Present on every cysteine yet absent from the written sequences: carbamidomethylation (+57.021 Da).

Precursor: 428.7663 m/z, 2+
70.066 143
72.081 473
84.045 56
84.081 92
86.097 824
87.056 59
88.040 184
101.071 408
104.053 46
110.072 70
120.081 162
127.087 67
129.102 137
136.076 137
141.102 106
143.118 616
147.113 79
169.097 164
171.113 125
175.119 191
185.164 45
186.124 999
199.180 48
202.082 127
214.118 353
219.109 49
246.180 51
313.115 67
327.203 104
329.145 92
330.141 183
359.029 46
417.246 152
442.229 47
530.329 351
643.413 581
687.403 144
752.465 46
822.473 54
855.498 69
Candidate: NVILLER (prob. 80%)
Observed mass: 855.518 Da
Fragment matches: 72.081 imm V, 84.045 imm E-18, 86.097 imm L/I, 87.056 a1, 175.119 y1, 186.124 a2, 214.118 b2, 327.203 b3, 417.246 y3, 530.329 y4, 643.413 y5

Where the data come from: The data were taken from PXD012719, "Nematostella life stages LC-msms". Sample organism: Nematostella vectensis. The proteins had been digested by trypsin. MS instrument: Q Exactive. The software merged each recognised isotope cluster into one peak at charge 1.